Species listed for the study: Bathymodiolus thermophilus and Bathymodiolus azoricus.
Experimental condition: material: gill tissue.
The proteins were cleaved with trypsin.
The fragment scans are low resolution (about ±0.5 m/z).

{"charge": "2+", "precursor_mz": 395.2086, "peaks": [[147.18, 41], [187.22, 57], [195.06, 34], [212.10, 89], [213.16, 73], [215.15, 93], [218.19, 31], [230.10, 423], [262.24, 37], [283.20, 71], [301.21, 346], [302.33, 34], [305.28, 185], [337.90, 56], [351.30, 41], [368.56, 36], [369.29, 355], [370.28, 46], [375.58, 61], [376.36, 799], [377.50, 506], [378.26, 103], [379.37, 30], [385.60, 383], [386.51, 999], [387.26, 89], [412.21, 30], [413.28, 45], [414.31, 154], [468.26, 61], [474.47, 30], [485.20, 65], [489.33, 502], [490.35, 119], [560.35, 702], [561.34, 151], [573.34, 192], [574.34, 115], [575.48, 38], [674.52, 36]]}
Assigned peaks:
mz,ion
147.18,y1 +K
218.19,y2 +A
305.28,y3 +S
376.36,y4 +A
489.33,y5 +L
560.35,y6 +A
674.52,y7 +N
337.90,y7^2
230.10,b2 +DN
301.21,b3 +A
414.31,b4 +L
485.20,b5 +A
212.10,b2-18
283.20,b3-18
468.26,b5-17
386.51,parent-18^2
490.35,y5 13C
561.34,y6 13C
Putative peptide: DNALASAK
Estimated confidence: high
Modified residues: none; Calculated monoisotopic mass: 788.4028 Da; Intensity explained: 67%; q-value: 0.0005; Precursor neutral mass: 788.403 Da